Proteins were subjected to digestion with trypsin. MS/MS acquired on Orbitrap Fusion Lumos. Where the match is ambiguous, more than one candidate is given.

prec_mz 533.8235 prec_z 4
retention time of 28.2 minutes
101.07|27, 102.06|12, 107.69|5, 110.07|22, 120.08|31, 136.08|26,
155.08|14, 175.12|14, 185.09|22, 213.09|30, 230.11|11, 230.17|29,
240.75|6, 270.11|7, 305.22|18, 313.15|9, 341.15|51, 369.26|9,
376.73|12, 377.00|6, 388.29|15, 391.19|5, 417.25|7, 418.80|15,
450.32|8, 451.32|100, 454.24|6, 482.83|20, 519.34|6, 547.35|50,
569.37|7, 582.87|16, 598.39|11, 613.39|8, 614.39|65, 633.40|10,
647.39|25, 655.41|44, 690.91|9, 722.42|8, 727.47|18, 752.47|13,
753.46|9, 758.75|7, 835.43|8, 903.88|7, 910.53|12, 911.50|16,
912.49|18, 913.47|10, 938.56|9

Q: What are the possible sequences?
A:
#1 (tmtpro)-K(tmtpro)VQEAESPGFK(tmtpro) (secure)

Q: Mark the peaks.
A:
| m/z | ion |
|---|---|
| 451.32 | y1 |
| 598.39 | y2 |
| 655.41 | y3 |
| 752.47 | y4 |
| 376.73 | y4 2+ |
| 369.26 | b1 2+ |
| 418.80 | b2 2+ |
| 482.83 | b3 2+ |
| 547.35 | b4 2+ |
| 582.87 | b5 2+ |
| 647.39 | b6 2+ |
| 690.91 | b7 2+ |
| 101.07 | imm Q |
| 102.06 | imm E |
| 120.08 | imm F |
| 305.22 | tag ion |

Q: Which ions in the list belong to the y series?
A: y1, y2, y3 and y4.